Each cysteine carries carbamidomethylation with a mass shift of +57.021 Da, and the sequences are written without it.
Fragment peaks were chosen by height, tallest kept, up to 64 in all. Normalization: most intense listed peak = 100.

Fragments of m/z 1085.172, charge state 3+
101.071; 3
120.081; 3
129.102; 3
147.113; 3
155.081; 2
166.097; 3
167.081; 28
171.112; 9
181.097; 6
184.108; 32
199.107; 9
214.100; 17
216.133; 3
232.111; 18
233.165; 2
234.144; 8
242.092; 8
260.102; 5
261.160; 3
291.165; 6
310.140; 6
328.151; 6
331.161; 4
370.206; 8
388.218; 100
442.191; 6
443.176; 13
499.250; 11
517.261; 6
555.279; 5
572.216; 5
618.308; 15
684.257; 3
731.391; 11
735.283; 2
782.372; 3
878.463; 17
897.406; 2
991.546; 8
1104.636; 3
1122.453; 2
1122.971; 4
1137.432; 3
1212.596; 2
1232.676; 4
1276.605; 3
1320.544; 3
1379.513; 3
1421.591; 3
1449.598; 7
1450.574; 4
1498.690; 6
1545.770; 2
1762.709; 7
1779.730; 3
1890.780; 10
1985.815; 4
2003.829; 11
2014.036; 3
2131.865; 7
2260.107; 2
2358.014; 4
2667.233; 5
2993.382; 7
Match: QMPTEDEYMDRPSQPTDQLLFLTEPGSK
Chance of being right: 99%
Competing matches: none found
PTMs: none
Cleavages seen: 16 of 27
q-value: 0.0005
Neutral mass: 3252.494 Da
Stretches of unproven order: Q1-M2, P3-E5, E7-Y8, M9-D10, R11-D17
Ions assigned:
101.071; 3 [a1]
120.081; 3 [Imm-F]
129.102; 3 [y1-H2O]
147.113; 3 [y1]
155.081; 2 [internal-PG]
166.097; 3 [?]
167.081; 28 [?]
171.112; 9 [internal-PT-CO]
181.097; 6 [internal-PT-H2O]
184.108; 32 [?]
199.107; 9 [internal-PT]
214.100; 17 [?]
216.133; 3 [y2-H2O]
232.111; 18 [a2]
233.165; 2 [internal-LF-CO]
234.144; 8 [y2]
242.092; 8 [b2-H2O]
260.102; 5 [b2]
261.160; 3 [internal-LF]
291.165; 6 [y3]
310.140; 6 [internal-PTE-H2O]
328.151; 6 [internal-PTE]
331.161; 4 [?]
370.206; 8 [y4-H2O]
388.218; 100 [y4]
442.191; 6 [internal-QPTD]
443.176; 13 [internal-PTED]
499.250; 11 [y5-H2O]
517.261; 6 [y5]
555.279; 5 [internal-PTDQL]
572.216; 5 [internal-PTEDE]
618.308; 15 [y6]
684.257; 3 [b6-H2O]
731.391; 11 [y7]
735.283; 2 [internal-PTEDEY]
782.372; 3 [?]
878.463; 17 [y8]
897.406; 2 [?]
991.546; 8 [y9]
1104.636; 3 [y10]
1122.453; 2 [?]
1122.971; 4 [b19-H2O 2+]
1137.432; 3 [?]
1212.596; 2 [?]
1232.676; 4 [y11]
1276.605; 3 [y22 2+]
1320.544; 3 [?]
1379.513; 3 [b11-NH3]
1421.591; 3 [?]
1449.598; 7 [?]
1450.574; 4 [?]
1498.690; 6 [?]
1545.770; 2 [?]
1762.709; 7 [?]
1779.730; 3 [?]
1890.780; 10 [?]
1985.815; 4 [?]
2003.829; 11 [b17-H2O]
2014.036; 3 [y18]
2131.865; 7 [b18-H2O]
2260.107; 2 [y20]
2358.014; 4 [b20-H2O]
2667.233; 5 [y23]
2993.382; 7 [?]

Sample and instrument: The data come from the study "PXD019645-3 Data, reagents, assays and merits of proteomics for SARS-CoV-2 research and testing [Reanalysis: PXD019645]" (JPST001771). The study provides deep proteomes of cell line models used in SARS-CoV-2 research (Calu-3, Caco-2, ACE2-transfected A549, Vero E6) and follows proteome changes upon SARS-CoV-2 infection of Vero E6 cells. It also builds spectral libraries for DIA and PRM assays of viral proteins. Recorded for this sample: material: cells. The digestion used trypsin. Tandem mass spectra were obtained on Orbitrap Fusion Lumos.